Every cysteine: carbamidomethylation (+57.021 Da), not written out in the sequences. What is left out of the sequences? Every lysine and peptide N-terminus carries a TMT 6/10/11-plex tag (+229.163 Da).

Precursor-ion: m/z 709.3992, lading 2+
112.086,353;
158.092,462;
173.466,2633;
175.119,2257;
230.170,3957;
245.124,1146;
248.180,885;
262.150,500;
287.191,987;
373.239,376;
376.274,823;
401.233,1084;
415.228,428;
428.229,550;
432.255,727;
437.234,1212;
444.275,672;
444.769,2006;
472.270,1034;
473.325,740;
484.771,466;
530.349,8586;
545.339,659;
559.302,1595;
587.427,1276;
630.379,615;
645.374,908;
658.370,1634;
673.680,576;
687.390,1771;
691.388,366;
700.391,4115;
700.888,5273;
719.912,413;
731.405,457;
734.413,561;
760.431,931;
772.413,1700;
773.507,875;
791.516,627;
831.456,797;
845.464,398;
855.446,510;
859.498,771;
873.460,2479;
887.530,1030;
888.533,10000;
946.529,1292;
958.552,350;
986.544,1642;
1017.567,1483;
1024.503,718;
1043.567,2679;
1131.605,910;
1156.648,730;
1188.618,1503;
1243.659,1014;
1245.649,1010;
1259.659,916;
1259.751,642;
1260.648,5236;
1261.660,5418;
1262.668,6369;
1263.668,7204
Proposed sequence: GNASVNTIGISR (confidence 0.99)
Precursor error: -3.5 ppm; Matched intensity: 39%; Bonds covered: 11 of 11; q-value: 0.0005; Protein match: Nucleoporin NUP170 (NUP170, G0S7B6); Residues: 1087-1098; Taxon: Chaetomium thermophilum; Neutral mass: 1416.784 Da; Order taken from the database: none
Fragment annotation:
112.086,353 [immonium R-NH3];
158.092,462 [y(1)-NH3];
173.466,2633 [?];
175.119,2257 [y(1)];
230.170,3957 [tag ion];
245.124,1146 [y(2)-NH3];
248.180,885 [?];
262.150,500 [y(2)];
287.191,987 [b(1)];
373.239,376 [a(2)];
376.274,823 [?];
401.233,1084 [b(2)];
415.228,428 [y(4)-NH3];
428.229,550 [?];
432.255,727 [y(4)];
437.234,1212 [?];
444.275,672 [a(3)];
444.769,2006 [?];
472.270,1034 [b(3)];
473.325,740 [?];
484.771,466 [?];
530.349,8586 [?];
545.339,659 [y(5)];
559.302,1595 [b(4)];
587.427,1276 [?];
630.379,615 [a(5)];
645.374,908 [?];
658.370,1634 [b(5)];
673.680,576 [?];
687.390,1771 [?];
691.388,366 [?];
700.391,4115 [prec-H2O++];
700.888,5273 [prec-NH3++];
719.912,413 [?];
731.405,457 [?];
734.413,561 [?];
760.431,931 [y(7)];
772.413,1700 [b(6)];
773.507,875 [?];
791.516,627 [?];
831.456,797 [?];
845.464,398 [a(7)];
855.446,510 [b(7)-H2O];
859.498,771 [y(8)];
873.460,2479 [b(7)];
887.530,1030 [?];
888.533,10000 [?];
946.529,1292 [y(9)];
958.552,350 [a(8)];
986.544,1642 [b(8)];
1017.567,1483 [y(10)];
1024.503,718 [?];
1043.567,2679 [b(9)];
1131.605,910 [y(11)];
1156.648,730 [b(10)];
1188.618,1503 [?];
1243.659,1014 [?];
1245.649,1010 [?];
1259.659,916 [?];
1259.751,642 [?];
1260.648,5236 [?];
1261.660,5418 [?];
1262.668,6369 [?];
1263.668,7204 [?]

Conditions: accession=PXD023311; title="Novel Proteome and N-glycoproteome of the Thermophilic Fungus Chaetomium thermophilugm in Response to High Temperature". Sample source (organism): Thermochaetoides thermophila. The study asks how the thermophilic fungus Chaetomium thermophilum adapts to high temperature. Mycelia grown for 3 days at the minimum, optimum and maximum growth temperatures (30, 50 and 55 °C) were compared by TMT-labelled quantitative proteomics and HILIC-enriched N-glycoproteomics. Sample conditions: strain: CGMCC 3.17990; material: mycelium; medium: CCM medium; time: 3 days growth; temperature: 30, 50 and 55 °C mixed in one TMT set; fraction: 16. Protease: trypsin. Measured on Q Exactive Plus (HCD).